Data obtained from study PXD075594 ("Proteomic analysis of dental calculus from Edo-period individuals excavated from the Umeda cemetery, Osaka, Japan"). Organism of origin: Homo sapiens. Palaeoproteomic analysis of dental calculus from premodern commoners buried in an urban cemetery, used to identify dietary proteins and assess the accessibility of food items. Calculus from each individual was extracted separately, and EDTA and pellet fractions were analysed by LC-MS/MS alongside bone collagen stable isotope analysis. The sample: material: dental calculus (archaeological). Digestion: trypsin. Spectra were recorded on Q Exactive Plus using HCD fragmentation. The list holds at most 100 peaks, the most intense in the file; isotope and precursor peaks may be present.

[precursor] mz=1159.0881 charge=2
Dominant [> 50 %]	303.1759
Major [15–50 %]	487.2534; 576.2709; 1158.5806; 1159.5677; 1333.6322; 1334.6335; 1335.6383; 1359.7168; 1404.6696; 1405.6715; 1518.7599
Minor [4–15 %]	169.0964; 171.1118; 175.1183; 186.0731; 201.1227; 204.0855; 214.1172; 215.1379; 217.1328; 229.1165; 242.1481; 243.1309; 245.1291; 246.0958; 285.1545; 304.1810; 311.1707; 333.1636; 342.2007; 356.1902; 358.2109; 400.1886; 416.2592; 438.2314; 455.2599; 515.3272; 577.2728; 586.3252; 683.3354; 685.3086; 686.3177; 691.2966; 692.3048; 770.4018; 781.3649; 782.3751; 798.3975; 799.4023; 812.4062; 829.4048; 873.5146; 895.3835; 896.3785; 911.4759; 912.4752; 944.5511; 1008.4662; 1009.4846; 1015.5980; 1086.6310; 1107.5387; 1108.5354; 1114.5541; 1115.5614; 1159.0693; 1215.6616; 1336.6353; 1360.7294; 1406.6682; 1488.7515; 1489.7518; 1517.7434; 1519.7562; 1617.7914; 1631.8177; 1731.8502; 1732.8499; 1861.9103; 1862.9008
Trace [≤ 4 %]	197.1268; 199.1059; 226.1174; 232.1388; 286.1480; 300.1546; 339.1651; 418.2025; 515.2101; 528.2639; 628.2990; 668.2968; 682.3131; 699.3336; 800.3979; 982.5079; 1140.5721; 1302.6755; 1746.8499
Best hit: (+26)-AFLEVNEEGSEAAASTAVVIAGR
How sure: 85%
Could also be: other (15%)
Calculated monoisotopic mass: 2316.1598 Da | Precursor mass error: +0.8 ppm | Cleavages seen: 17 of 22 | Organism: Homo sapiens | Precursor neutral mass: 2316.162 Da
Marked peaks: 303.1759 y3, 487.2534 b4, 1359.7168 y15, 304.1810 y3+i, 175.1183 y1, 245.1291 b2, 1086.6310 y12, 944.5511 y10, 1015.5980 y11, 829.4048 b7, 358.2109 b3, 1488.7515 y16, 1731.8502 y18, 416.2592 y4, 873.5146 y9, 586.3252 b5, 1360.7294 y15+i, 217.1328 a2, 1732.8499 y18+i, 1617.7914 y17, 515.3272 y5, 342.2007 int. LEV, 1215.6616 y13, 1489.7518 y16+i, 214.1172 int. AAA, 242.1481 int. IAG, 683.3354 b6-NH3, 232.1388 y2, 286.1480 y3-NH3